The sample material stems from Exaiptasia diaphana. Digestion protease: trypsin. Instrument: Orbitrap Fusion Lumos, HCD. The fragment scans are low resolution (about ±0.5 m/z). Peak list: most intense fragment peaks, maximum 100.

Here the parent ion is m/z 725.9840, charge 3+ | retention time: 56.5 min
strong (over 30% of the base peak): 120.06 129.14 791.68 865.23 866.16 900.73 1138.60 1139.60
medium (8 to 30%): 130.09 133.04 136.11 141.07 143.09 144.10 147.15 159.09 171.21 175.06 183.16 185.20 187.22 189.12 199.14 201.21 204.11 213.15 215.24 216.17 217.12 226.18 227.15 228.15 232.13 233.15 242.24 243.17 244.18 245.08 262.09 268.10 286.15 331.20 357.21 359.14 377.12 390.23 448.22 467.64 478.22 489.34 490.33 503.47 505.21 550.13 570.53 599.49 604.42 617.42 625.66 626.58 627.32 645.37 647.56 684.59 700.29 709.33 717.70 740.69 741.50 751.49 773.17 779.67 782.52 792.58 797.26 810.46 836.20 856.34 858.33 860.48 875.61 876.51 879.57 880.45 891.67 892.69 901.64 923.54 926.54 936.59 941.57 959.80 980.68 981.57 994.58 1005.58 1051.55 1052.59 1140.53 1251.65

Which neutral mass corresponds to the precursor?
Using (m/z − 1.00728) × 3, the mass is 2174.930 Da.

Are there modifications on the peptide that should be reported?
Yes, this peptide carries carbamidomethylation on C3.

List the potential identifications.
DTC[Carbamidomethyl]AFTNDLSGDKFDWQR (0.99)

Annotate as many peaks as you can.
489.34: y3 +WQR
604.42: y4 +D
751.49: y5 +F
879.57: y6 +K
994.58: y7 +D
1051.55: y8 +G
1138.60: y9 +S
1251.65: y10 +L
626.58: y10^2
791.68: y13^2 +TND
865.23: y14^2 +F
900.73: y15^2 +A
980.68: y16^2 +C[Carbamidomethyl]
217.12: b2 +DT
377.12: b3 +C[Carbamidomethyl]
448.22: b4 +A
810.46: b7 +FTN
199.14: b2-18
359.14: b3-18
120.06: F immonium
159.09: W immonium
490.33: y3 13C
1052.59: y8 13C